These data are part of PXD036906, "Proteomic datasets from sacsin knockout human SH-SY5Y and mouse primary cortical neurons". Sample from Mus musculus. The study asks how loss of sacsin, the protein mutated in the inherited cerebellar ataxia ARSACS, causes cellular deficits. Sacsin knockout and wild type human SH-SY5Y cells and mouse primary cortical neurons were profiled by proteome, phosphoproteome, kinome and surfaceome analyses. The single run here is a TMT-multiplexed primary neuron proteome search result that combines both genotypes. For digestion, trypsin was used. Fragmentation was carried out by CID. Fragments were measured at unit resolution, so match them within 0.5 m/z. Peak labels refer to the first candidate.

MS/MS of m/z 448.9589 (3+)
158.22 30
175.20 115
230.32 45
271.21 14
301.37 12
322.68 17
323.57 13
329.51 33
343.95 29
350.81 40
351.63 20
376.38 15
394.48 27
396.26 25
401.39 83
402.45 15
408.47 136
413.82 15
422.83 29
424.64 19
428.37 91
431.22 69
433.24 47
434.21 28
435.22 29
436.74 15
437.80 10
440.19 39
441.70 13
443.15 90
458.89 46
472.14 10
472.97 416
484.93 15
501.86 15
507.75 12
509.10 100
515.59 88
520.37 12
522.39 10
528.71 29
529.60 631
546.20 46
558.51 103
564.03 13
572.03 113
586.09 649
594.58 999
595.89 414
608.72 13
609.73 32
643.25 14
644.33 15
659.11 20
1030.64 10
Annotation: 175.20 [y1+ +R]; 401.39 [y3+ +LL]; 509.10 [y6++ +K[+229.1629]EE]; 329.51 [b1+ +[+229.1629]-V]; 343.95 [b2++ +K[+229.1629]]; 408.47 [b3++ +E]; 472.97 [b4++ +E]; 529.60 [b5++ +L]; 586.09 [b6++ +L]; 158.22 [y1-NH3+]; 443.15 [precursor-H2O+++]; 402.45 [y3+ 13C]
Putative peptide: [+229.1629]-VK[+229.1629]EELLR, probability 98%
PTMs: a TMT 6/10/11-plex tag on the N-terminus and a TMT 6/10/11-plex tag on K2
Calculated mass: 1343.8542 Da
Mass error: +0.5 ppm
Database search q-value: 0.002
Organism: Mus musculus
Measured neutral mass: 1343.855 Da